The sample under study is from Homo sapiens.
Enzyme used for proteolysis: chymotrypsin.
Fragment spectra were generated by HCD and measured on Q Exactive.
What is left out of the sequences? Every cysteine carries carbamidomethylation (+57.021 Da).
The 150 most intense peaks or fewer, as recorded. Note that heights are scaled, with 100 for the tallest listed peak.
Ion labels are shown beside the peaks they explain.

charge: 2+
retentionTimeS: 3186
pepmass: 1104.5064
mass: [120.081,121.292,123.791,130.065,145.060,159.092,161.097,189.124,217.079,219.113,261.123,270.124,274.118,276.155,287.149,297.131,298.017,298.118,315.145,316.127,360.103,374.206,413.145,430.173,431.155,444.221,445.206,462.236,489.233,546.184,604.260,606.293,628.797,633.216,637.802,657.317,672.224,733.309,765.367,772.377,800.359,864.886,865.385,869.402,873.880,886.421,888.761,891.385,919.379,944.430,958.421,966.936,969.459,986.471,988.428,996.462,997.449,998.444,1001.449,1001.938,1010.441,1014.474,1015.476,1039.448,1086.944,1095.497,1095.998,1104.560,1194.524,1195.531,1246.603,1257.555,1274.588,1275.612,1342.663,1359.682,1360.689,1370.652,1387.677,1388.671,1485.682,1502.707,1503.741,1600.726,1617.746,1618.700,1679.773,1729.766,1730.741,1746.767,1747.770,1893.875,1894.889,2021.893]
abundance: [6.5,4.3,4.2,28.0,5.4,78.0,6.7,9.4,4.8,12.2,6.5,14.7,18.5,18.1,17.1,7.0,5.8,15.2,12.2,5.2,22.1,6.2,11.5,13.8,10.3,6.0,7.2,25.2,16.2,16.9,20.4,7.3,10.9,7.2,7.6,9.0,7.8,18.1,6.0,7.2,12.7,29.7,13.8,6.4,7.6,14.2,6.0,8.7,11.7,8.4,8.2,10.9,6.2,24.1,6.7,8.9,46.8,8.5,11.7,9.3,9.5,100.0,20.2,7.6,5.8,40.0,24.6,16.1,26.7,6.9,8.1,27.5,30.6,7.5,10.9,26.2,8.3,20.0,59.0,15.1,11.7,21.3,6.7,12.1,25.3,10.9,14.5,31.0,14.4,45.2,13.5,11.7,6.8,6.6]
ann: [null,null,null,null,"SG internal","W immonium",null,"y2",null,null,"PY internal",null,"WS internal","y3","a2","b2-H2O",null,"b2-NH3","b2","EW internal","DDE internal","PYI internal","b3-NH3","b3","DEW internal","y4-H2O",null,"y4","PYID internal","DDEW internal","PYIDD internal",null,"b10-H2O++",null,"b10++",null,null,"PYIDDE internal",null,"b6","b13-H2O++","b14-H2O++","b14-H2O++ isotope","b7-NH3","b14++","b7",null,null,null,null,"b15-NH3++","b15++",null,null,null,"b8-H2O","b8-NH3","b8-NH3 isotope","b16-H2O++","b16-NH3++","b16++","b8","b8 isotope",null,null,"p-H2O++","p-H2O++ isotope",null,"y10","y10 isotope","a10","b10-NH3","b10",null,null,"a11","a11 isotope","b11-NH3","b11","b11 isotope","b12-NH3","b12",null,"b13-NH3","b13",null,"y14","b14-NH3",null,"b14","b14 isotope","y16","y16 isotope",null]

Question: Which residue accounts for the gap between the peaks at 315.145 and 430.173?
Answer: The gap amounts to 115.028; the matching residue is aspartate (D) at residue mass 115.027.

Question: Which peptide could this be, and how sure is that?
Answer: QWDVSRNQPYIDDEWSGL
Probability correct: 0.99

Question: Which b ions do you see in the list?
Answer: b2, b3, b6, b7, b8, b10, b11, b12, b13, b14, b15 and b16.